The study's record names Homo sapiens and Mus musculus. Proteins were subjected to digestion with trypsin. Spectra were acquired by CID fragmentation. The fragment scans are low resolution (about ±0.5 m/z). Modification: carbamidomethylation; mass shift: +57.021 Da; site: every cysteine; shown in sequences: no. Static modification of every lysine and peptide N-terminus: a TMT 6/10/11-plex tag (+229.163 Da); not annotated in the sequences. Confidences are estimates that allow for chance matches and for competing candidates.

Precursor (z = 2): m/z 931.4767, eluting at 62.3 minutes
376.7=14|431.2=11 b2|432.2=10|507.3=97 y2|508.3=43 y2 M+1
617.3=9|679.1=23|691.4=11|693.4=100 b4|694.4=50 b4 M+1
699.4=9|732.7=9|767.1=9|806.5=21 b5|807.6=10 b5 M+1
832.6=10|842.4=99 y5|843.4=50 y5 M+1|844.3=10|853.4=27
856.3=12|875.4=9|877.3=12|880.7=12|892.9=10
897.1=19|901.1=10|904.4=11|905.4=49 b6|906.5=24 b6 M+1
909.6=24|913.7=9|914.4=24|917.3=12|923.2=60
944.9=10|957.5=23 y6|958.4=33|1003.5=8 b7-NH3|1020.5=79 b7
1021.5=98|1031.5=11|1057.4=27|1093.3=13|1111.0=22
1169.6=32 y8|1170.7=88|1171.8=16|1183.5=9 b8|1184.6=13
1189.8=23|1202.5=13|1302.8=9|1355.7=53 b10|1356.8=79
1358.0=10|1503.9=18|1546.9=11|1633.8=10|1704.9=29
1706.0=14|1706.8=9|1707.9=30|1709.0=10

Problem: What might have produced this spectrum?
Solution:
1. SNFDIVDYGDMK, firm

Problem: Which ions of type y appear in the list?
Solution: y2, y5, y6 and y8.